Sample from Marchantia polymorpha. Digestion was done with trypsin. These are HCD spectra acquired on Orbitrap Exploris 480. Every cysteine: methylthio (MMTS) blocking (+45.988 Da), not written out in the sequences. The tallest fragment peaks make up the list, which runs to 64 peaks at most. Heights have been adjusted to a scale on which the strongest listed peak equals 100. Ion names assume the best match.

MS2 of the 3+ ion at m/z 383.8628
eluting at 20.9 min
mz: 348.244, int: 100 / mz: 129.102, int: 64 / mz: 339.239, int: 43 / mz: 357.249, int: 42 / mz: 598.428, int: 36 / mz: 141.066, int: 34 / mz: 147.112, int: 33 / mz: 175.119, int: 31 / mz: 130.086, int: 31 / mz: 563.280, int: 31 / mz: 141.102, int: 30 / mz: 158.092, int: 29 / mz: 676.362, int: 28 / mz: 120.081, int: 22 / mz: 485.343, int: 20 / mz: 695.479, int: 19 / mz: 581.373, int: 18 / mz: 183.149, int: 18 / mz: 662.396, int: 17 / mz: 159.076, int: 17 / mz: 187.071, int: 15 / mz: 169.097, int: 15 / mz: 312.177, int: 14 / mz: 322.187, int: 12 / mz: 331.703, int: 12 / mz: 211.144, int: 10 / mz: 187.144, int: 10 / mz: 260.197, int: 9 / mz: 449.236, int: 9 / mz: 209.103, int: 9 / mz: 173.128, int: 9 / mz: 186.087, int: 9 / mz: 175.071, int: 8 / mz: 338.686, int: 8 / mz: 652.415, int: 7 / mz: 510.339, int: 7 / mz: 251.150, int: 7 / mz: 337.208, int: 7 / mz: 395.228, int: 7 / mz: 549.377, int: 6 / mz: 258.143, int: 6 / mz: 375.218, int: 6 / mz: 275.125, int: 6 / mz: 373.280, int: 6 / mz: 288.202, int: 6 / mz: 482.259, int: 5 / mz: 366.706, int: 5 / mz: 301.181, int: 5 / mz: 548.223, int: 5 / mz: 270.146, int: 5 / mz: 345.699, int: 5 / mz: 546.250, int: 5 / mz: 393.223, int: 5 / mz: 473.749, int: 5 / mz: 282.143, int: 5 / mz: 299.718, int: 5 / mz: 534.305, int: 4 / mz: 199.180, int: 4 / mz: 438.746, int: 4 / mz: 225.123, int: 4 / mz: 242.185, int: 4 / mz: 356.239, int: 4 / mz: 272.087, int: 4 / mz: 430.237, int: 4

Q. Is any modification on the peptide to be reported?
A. None.

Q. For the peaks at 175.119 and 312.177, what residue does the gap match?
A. A gap of 137.058 fits histidine (H), residue mass 137.059.

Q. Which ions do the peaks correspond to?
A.
175.119,y1
312.177,y2
449.236,y3
225.123,y3²⁺
563.280,y4
282.143,y4²⁺
676.362,y5
338.686,y5²⁺
395.228,y6²⁺
438.746,y7²⁺
482.259,y8²⁺
187.071,b2
158.092,y1-NH3
546.250,y4-NH3
473.749,y8-NH3²⁺
159.076,a2

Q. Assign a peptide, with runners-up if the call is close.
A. ADSSILNHHR
Estimated probability: 99%

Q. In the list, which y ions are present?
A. y1, y2, y3, y4, y5, y6, y7 and y8.